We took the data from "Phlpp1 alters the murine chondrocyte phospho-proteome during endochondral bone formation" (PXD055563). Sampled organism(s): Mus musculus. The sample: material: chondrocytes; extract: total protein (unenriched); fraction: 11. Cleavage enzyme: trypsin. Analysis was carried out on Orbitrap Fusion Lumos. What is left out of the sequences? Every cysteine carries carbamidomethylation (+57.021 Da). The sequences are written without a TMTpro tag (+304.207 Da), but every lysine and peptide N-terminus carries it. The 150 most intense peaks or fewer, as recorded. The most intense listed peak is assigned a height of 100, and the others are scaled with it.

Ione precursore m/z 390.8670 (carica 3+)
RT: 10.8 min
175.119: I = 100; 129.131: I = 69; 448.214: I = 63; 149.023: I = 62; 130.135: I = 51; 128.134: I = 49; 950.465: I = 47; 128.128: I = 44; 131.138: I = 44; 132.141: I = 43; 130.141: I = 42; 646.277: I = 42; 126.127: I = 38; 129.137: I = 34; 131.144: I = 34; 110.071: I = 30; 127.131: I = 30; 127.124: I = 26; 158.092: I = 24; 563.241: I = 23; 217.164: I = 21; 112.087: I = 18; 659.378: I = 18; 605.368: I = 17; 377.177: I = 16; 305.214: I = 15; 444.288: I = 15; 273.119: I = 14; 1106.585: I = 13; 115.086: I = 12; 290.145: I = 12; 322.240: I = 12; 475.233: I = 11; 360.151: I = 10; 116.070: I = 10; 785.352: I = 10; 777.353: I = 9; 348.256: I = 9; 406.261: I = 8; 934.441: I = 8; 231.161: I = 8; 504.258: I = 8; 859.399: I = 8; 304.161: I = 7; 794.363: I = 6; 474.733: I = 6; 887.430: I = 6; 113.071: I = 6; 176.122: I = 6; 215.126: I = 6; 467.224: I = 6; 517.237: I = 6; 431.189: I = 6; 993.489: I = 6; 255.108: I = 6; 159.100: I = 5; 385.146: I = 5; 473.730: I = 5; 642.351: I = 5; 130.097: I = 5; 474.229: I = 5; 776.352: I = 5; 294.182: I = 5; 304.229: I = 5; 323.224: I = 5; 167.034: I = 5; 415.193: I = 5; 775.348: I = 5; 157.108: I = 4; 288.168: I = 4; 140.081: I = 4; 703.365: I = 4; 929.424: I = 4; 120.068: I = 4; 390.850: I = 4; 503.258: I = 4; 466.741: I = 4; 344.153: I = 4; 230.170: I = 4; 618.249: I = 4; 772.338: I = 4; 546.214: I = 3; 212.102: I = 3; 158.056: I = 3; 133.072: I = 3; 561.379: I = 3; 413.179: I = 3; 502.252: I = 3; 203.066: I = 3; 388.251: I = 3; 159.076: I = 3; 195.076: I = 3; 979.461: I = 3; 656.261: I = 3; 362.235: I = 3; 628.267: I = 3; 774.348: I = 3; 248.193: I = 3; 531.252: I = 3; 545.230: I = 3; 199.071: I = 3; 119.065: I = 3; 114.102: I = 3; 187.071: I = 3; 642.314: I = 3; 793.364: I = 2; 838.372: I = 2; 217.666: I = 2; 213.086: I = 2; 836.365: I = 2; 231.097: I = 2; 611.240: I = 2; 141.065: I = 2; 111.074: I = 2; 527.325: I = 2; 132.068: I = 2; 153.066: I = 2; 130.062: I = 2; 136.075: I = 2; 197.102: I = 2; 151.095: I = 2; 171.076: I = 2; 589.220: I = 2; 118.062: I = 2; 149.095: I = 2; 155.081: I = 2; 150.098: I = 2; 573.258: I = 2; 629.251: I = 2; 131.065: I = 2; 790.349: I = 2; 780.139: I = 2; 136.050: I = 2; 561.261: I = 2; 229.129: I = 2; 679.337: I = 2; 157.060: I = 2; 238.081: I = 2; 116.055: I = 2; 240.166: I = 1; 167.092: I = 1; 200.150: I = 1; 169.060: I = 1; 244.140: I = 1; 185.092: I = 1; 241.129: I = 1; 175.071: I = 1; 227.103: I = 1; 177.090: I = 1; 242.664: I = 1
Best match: RM[Oxidation]DASDR (confidence 99%)
PTMs: oxidation on M2 | Formula: C39[13C]7H80N14[15N]2O17S | Explained intensity: 59% | Backbone bonds with an ion: 6 of 6 | Observed mass: 1169.579 Da | Residues the ladder does not order: none
Peak assignments: 175.119 -> y1, 129.131 -> reporter ion, 448.214 -> y4, 130.135 -> reporter ion, 128.134 -> reporter ion, 128.128 -> reporter ion, 131.138 -> reporter ion, 132.141 -> reporter ion, 130.141 -> reporter ion, 646.277 -> y6-CH4SO, 126.127 -> reporter ion, 129.137 -> reporter ion, 131.144 -> reporter ion, 127.131 -> reporter ion, 127.124 -> reporter ion, 158.092 -> y1-NH3, 563.241 -> y5, 112.087 -> immonium R-NH3, 659.378 -> b3-CH4SO, 377.177 -> y3, 305.214 -> whole tag, 273.119 -> y2-NH3, 290.145 -> y2, 360.151 -> y3-NH3, 231.161 -> b1++, 176.122 -> y1 isotope, 431.189 -> y4-NH3, 157.108 -> y1-H2O, 546.214 -> y5-NH3, 545.230 -> y5-H2O